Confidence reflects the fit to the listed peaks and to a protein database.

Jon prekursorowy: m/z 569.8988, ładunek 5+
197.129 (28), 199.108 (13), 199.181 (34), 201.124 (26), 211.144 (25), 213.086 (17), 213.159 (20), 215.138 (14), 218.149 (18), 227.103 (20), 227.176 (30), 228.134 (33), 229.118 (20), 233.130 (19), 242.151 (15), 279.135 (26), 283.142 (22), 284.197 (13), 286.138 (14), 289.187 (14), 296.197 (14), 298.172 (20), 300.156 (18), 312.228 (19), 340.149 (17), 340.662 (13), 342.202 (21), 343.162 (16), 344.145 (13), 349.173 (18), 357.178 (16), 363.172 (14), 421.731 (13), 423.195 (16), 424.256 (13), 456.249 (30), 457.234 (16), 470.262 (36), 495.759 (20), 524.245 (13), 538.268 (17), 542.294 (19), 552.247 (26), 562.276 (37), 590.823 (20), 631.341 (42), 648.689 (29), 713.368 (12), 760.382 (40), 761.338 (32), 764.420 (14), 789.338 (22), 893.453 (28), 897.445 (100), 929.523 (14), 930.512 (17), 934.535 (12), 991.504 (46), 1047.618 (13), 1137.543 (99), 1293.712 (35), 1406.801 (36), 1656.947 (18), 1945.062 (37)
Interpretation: M[Oxidation]LNHNYIGTEHILLGLIHEGEGVAAK
Probability: 90%
Formula: C126H201N35O38S | Theoretical neutral mass: 2844.4592 Da | Precursor mass error: -0.6 ppm | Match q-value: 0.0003 | From protein: ATP-dependent Clp protease ATP-binding subunit ClpC1 (clpC4, A0ABY3Z1N9) | Location: 22-47 | Species: Streptomyces rimosus | Observed mass: 2844.458 Da | Order taken from the database: M1-Y6, G8-E10, H11-I12, G15-I17, G20-V23, A25-K26
Fragment matches: 197.13 b2-CH4SO | 201.12 y2-NH3 | 218.15 y2 | 228.13 internal-GVA | 233.13 a2 | 242.15 internal-VAA | 284.20 internal-LLG | 286.14 internal-EGV | 289.19 y3 | 343.16 internal-GEGV | 357.18 internal-EGVA | 562.28 b5-CH4SO | 590.82 y12++ | 631.34 y7 | 648.69 y19+++ | 760.38 y8 | 761.34 a6 | 789.34 b6 | 897.45 y9 | 1293.71 y13 | 1406.80 y14 | 1656.95 y16

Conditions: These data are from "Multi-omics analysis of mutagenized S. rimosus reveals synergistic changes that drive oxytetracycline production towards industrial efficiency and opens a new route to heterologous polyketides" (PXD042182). The sample is from Streptomyces rimosus subsp. rimosus. The sample: material: cells. Digestion enzyme: trypsin. The spectra were recorded on Q Exactive HF. Charge deconvolution was applied to those fragments whose charge was readable.